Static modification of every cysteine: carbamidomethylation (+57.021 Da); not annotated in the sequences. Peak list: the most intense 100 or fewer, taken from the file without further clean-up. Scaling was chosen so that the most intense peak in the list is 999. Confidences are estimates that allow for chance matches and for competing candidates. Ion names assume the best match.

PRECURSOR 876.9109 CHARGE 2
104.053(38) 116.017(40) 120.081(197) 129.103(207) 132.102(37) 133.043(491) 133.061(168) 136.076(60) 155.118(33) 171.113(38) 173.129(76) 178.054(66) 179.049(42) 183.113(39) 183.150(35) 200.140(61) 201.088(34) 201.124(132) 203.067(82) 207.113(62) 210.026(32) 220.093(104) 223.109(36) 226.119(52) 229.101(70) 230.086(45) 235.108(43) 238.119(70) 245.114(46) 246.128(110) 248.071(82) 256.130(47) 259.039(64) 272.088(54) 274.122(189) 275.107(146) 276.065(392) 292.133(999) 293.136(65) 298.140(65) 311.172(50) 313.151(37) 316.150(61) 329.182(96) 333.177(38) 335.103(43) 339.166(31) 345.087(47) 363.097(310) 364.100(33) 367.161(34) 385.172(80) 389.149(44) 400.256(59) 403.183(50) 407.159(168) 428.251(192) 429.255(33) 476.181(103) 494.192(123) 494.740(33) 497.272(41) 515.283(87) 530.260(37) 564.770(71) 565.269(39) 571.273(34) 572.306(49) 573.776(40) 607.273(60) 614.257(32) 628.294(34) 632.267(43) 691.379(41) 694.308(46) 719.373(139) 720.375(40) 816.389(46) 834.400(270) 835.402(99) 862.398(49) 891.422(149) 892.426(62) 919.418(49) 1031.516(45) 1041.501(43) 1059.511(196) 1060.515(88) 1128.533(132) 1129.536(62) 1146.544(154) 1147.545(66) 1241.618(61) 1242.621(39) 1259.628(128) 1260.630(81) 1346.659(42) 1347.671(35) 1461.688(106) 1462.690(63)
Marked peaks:
| m/z | ion |
|---|---|
| 132.102 | y1 +L |
| 292.133 | y2 +C |
| 407.159 | y3 +D |
| 494.192 | y4 +S |
| 607.273 | y5 +L |
| 694.308 | y6 +S |
| 862.398 | y8 +PA |
| 919.418 | y9 +G |
| 200.140 | b2 +KA |
| 329.182 | b3 +E |
| 428.251 | b4 +V |
| 515.283 | b5 +S |
| 572.306 | b6 +G |
| 719.373 | b7 +F |
| 834.400 | b8 +D |
| 891.422 | b9 +G |
| 494.740 | b10²⁺ +P |
| 1059.511 | b11 +A |
| 530.260 | b11²⁺ |
| 1146.544 | b12 +S |
| 573.776 | b12²⁺ |
| 1259.628 | b13 +L |
| 1346.659 | b14 +S |
| 1461.688 | b15 +D |
| 274.122 | y2-H2O |
| 389.149 | y3-H2O |
| 476.181 | y4-H2O |
| 183.113 | b2-NH3 |
| 311.172 | b3-H2O |
| 497.272 | b5-H2O |
| 816.389 | b8-H2O |
| 1041.501 | b11-H2O |
| 1128.533 | b12-H2O |
| 564.770 | b12-H2O²⁺ |
| 1241.618 | b13-H2O |
| 400.256 | a4 |
| 691.379 | a7 |
| 1031.516 | a11 |
| 173.129 | int. SL-CO |
| 201.088 | int. AE |
| 201.124 | int. SL |
| 203.067 | int. SD |
| 226.119 | int. GPA |
| 238.119 | int. PAS-H2O |
| 248.071 | int. DC-CO |
| 256.130 | int. PAS |
| 276.065 | int. DC |
| 298.140 | int. EVS-H2O |
| 313.151 | int. GPAS |
| 316.150 | int. EVS |
| 345.087 | int. SDC-H2O |
| 363.097 | int. SDC |
| 403.183 | int. SLSD |
| 571.273 | int. PASLSD |
| 120.081 | imm. F |
| 133.043 | imm. C(cam) |
| 293.136 | y2+i |
| 364.100 | int. SDC+i |
| 429.255 | b4+i |
| 565.269 | b12-H2O²⁺+i |
| 720.375 | b7+i |
| 835.402 | b8+i |
| 892.426 | b9+i |
| 1060.515 | b11+i |
| 1129.536 | b12-H2O+i |
| 1147.545 | b12+i |
| 1242.621 | b13-H2O+i |
| 1260.630 | b13+i |
| 1347.671 | b14+i |
| 1462.690 | b15+i |
Suggested sequence: KAEVSGFDGPASLSDCL (confidence 99%)
Chemical formula: C74H117N19O28S
Calculated mass: 1751.8036 Da
Precursor error: +2.1 ppm
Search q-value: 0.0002
Order not shown by the fragments: K1-A2

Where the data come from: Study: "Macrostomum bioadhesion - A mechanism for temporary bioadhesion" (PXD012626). Source species: Macrostomum lignano. Experimental condition: strain: DV1; material: tail tissue; extract: deglycosylated. The digestion used Lys-N. Spectra were recorded on Q Exactive using HCD fragmentation.